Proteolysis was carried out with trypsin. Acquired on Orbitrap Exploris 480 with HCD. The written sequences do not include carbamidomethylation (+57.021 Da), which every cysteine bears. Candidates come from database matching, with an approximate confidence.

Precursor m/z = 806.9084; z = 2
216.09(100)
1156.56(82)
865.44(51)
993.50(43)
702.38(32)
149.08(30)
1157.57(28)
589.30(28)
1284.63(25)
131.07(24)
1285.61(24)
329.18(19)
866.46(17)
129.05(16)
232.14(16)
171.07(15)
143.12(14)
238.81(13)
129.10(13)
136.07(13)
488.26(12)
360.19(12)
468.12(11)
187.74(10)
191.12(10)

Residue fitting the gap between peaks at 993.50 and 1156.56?
With a residue mass of 163.06, tyrosine (Y) matches the gap of 163.06.

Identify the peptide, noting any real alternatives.
TNLQYQYLTQQGR
Reliability: 0.99

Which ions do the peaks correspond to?
136.07 -> imm Y | 216.09 -> b2 | 232.14 -> y2 | 329.18 -> b3 | 589.30 -> y5 | 702.38 -> y6 | 865.44 -> y7 | 993.50 -> y8 | 1156.56 -> y9

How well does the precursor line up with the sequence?
Using the theoretical m/z of 806.9075, one obtains an error of +1.1 ppm.

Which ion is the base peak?
The peak at m/z 216.09 belongs to b2, i.e. the first 2 residues (TN), charge 1+.

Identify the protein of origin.
YTH domain-containing protein ECT3 (ECT3, F4K1Z0), residues 120 to 132 (shared; other genes: 4).

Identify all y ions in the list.
y2, y5, y6, y7, y8 and y9.